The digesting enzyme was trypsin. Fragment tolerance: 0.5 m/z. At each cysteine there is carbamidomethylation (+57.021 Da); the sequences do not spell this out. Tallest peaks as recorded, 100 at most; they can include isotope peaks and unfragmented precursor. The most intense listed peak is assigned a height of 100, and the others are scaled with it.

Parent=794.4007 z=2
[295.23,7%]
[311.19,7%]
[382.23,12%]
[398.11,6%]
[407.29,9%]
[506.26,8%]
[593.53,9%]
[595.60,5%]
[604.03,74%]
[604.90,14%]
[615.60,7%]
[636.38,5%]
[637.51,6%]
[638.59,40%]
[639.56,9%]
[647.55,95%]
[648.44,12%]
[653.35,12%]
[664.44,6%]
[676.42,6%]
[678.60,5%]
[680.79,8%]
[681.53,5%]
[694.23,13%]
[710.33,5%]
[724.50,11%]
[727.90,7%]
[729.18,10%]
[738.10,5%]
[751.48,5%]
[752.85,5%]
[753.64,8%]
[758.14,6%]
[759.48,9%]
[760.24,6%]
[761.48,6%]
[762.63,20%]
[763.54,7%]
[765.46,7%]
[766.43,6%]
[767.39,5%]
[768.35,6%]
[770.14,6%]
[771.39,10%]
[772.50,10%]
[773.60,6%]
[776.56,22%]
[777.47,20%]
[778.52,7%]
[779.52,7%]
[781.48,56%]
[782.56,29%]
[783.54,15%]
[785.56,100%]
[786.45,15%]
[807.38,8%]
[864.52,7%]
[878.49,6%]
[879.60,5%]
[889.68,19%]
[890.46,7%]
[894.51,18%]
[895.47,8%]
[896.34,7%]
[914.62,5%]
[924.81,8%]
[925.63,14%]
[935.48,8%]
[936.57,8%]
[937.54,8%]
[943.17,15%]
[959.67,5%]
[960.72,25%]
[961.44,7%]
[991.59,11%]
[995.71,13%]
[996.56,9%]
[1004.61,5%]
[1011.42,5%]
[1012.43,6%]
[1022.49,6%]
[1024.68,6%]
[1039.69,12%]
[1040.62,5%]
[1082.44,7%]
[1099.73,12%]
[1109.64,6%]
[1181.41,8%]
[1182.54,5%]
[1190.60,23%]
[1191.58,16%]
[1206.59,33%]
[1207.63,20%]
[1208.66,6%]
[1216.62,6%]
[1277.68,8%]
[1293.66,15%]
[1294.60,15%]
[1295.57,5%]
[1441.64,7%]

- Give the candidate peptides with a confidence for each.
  {"MYSPSQIGAFVLM[Oxidation]K": "99%"}

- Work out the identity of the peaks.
  - b3, 382.23
- y3, 407.29
- y4, 506.26
- y11^2+, 604.03
- y5-NH3, 636.38
- y12-H2O^2+, 638.59
- y12^2+, 647.55
- y5, 653.35
- b6, 694.23
- y6, 724.50
- y7, 781.48
- y7 13C, 782.56
- parent-H2O^2+, 785.56
- b7, 807.38
- y8, 894.51
- y8 13C, 895.47
- b9, 935.48
- y9, 1022.49
- b10, 1082.44
- y10, 1109.64
- y11, 1206.59
- y11 13C, 1207.63
- b12-NH3, 1277.68
- y12, 1293.66
- b12, 1294.60
- b12 13C, 1295.57
- b13, 1441.64

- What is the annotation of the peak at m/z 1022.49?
  m/z 1022.49 is assigned as y9, that is, the last 9 residues (QIGAFVLMK), charge 1+.